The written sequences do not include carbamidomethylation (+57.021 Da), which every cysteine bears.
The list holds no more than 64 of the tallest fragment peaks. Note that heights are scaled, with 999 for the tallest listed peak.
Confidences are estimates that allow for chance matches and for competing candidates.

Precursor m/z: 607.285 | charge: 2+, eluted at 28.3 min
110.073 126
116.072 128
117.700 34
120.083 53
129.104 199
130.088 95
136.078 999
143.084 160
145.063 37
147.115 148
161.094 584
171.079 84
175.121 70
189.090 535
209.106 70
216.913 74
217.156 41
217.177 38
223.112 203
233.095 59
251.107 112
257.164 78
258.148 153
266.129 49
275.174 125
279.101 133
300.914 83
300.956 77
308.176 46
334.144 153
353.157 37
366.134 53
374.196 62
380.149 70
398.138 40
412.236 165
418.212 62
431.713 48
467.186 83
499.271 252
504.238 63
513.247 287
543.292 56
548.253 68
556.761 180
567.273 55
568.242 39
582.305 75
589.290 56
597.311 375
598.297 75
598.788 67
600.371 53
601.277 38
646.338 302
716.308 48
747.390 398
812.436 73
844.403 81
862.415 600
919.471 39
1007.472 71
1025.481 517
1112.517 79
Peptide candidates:
1. TSYDTFSHQK: very strong
Molecular formula: C53H76N14O19; Calculated mass: 1212.5411 Da; Backbone bonds with an ion: 9 of 9; Neutral mass: 1212.555 Da
What each peak is: 110.073 immonium H; 120.083 immonium F; 129.104 y1-18; 130.088 y1-17; 136.078 immonium Y; 147.115 y1; 161.094 a2; 171.079 b2-18; 189.090 b2; 223.112 internal SY-28; 233.095 internal SY-18; 251.107 internal SY; 257.164 y2-18; 258.148 y2-17; 266.129 internal HQ; 275.174 y2; 279.101 internal YD; 334.144 b3-18; 366.134 internal SYD; 374.196 y6^2; 380.149 internal YDT; 412.236 y3; 431.713 y7^2; 467.186 b4; 499.271 y4; 504.238 y8-18^2; 513.247 y8^2; 548.253 y9-17^2; 556.761 y9^2; 568.242 b5; 646.338 y5; 747.390 y6; 844.403 y7-18; 862.415 y7; 1007.472 y8-18; 1025.481 y8; 1112.517 y9

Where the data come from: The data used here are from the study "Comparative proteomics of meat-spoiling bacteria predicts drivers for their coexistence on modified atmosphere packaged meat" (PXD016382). Sample conditions: material: bacterial cells; medium: meat simulation medium; time: exponential growth phase. Proteins were proteolysed with trypsin. How were the spectra acquired? On Q Exactive HF-X, using HCD.